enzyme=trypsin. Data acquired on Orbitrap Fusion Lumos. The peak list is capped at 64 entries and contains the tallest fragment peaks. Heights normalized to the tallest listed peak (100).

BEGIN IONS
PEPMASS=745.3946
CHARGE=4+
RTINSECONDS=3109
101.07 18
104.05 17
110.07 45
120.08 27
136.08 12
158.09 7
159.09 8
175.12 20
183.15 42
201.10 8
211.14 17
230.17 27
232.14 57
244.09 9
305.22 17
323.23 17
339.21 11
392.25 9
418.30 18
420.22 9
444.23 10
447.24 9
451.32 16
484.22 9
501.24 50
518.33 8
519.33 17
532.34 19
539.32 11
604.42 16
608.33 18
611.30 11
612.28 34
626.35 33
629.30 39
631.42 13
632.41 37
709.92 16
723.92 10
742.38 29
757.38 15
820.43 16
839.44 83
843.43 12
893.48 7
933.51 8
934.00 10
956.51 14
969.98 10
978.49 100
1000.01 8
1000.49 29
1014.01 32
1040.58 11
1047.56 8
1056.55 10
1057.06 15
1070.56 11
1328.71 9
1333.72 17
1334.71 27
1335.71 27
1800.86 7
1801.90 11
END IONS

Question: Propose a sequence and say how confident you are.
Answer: [TMTpro]-SFSMQDLTLIRDEDALPLQGPDGR [probable]

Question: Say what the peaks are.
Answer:
101.07  imm. Q
104.05  imm. M
120.08  imm. F
158.09  y1-NH3
175.12  y1
183.15  int LP-CO
211.14  int LP
232.14  y2
244.09  int QD
305.22  cleaved tag
339.21  int PLQ
392.25  b1
420.22  y8^2+
444.23  y4
484.22  y5-NH3
501.24  y5
539.32  b2
608.33  b3-H2O
611.30  y6-H2O
612.28  y6-NH3
626.35  b3
629.30  y6
742.38  y7
757.38  b4
839.44  y8
933.51  y17^2+
969.98  b14-NH3^2+
978.49  b14^2+
1000.49  b6
1014.01  b15^2+
1047.56  y19^2+
1070.56  b16^2+

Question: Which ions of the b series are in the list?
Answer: b1, b2, b3, b4, b6, b14, b15 and b16.

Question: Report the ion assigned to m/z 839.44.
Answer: m/z 839.44 is identified as y8, representing the last 8 residues (PLQGPDGR), charge 1+.

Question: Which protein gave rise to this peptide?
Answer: Receptor expression-enhancing protein 2 (Reep2, Q8VCD6), residues 150 to 173.

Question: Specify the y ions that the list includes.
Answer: y1, y2, y4, y5, y6, y7, y8, y17 and y19.